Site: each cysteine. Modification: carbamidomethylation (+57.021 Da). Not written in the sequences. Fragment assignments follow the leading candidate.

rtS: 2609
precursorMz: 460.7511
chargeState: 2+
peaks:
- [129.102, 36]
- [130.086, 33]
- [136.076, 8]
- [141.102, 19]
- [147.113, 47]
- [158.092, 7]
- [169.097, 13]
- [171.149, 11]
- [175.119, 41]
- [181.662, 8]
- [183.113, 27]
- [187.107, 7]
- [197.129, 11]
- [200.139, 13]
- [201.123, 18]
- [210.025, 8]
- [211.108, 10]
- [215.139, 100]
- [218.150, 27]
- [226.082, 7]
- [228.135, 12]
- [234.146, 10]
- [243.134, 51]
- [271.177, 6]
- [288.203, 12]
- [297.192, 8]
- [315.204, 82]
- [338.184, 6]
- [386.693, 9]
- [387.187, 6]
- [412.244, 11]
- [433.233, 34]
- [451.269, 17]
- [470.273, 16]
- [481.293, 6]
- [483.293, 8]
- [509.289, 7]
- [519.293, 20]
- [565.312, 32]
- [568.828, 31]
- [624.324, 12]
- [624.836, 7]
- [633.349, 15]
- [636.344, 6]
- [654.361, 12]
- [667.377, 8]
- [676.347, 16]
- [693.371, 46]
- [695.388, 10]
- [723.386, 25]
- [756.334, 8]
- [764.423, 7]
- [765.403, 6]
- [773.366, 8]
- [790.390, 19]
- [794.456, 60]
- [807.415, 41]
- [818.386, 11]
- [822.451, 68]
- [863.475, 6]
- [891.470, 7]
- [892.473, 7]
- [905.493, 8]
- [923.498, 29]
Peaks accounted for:
  693.371 y(5)
  807.415 y(6)
  175.119 y(1)
  565.312 y(4)
  790.390 y(6)-NH3
  451.269 y(3)
  676.347 y(5)-NH3
  200.139 a(2)
  288.203 y(2)
  228.135 b(2)
  211.108 b(2)-NH3
  136.076 immonium Y
  158.092 y(1)-NH3
  271.177 y(2)-NH3
  338.184 b(3)-H2O
Hits:
  LNQNYLR: 99%
Modifications: none
Elemental formula: C40H65N13O12
Explained intensity: 22%
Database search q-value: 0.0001
From protein: FAD-containing monooxygenase EthA (ethA, P9WNF9)
Location: 457-463

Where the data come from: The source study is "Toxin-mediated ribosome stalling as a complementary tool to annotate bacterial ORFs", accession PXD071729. The sample analysed here came from Mycobacterium tuberculosis H37Rv. The protease here was trypsin. Instrument for these spectra: Orbitrap Eclipse.